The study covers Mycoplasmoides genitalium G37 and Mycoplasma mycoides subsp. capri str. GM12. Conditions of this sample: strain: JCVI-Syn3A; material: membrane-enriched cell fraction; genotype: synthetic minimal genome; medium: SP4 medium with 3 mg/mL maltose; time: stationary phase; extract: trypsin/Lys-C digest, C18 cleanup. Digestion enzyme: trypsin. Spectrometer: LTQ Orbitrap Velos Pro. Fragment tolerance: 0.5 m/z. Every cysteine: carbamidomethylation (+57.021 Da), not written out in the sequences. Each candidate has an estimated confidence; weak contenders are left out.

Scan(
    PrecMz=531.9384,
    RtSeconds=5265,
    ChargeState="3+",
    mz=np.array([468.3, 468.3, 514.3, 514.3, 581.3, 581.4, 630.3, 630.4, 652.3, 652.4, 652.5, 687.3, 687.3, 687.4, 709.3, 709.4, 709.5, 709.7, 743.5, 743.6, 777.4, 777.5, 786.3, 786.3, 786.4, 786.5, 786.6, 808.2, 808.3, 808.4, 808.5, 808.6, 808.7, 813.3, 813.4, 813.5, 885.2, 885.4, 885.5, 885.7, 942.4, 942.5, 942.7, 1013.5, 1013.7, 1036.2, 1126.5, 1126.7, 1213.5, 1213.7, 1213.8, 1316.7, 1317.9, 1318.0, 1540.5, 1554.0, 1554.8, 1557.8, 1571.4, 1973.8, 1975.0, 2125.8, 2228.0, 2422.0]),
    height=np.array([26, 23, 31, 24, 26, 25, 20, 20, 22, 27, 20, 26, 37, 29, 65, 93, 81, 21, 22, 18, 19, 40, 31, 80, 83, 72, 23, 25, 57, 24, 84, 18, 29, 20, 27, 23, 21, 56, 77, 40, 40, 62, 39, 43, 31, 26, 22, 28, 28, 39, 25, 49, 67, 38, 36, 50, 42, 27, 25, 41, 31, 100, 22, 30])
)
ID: LEDDDVVVGAISSFK - 90%
Modifications: none
Precursor mass error: +0.0 ppm
Bond coverage: 7 of 14
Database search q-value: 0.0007
From protein: DNA topoisomerase (ATP-hydrolyzing) (gyrA, A0AAE2EHM6)
Observed mass: 1592.793 Da
Order not shown by the fragments: L1-V6, S13-K15
Fragment assignments: 468.3 [y4], 581.3 [y5], 652.4 [y6], 687.3 [b6], 709.4 [y7], 786.4 [b7], 808.5 [y8], 885.5 [b8], 942.5 [b9], 1013.5 [b10], 1126.7 [b11], 1213.7 [b12]